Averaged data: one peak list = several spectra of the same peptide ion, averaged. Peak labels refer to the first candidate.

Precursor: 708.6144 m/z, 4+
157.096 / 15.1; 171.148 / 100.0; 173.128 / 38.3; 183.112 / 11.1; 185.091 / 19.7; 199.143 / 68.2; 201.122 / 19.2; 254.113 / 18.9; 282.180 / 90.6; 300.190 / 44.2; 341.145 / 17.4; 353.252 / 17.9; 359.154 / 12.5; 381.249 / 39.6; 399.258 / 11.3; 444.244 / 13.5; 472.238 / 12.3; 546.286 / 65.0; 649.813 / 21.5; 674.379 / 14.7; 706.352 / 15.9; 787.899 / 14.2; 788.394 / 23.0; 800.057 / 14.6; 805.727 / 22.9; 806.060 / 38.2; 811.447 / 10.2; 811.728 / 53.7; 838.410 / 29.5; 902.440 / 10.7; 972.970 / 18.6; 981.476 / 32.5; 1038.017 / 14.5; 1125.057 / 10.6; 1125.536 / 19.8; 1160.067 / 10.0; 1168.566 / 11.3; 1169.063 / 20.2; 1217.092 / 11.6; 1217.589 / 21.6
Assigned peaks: 546.286 y5, 674.379 y6, 811.447 y7, 649.813 y11^2, 706.352 y12^2, 838.410 y14^2, 902.440 y15^2, 981.476 y17^2, 1038.017 y18^2, 1125.057 y20^2, 1168.566 y21^2, 1217.092 y22^2, 811.728 y22^3, 199.143 b2, 300.190 b3, 399.258 b4, 972.970 y17-NH3^2, 282.180 b3-H2O, 381.249 b4-H2O, 171.148 a2, 157.096 internal-PS-CO, 173.128 internal-VT-CO, 183.112 internal-VT-H2O, 185.091 internal-PS, 201.122 internal-VT, 359.154 internal-PSSS, 472.238 internal-PSSSL, 1169.063 y21^2 iso1, 1217.589 y22^2 iso1
Hits:
  VVTVPSSSLGTQTYIC[+57.0215]NVNHKPSNTK (very high)
Matched intensity: 80%
Bonds covered: 14 of 25

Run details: Frag. method: HCD.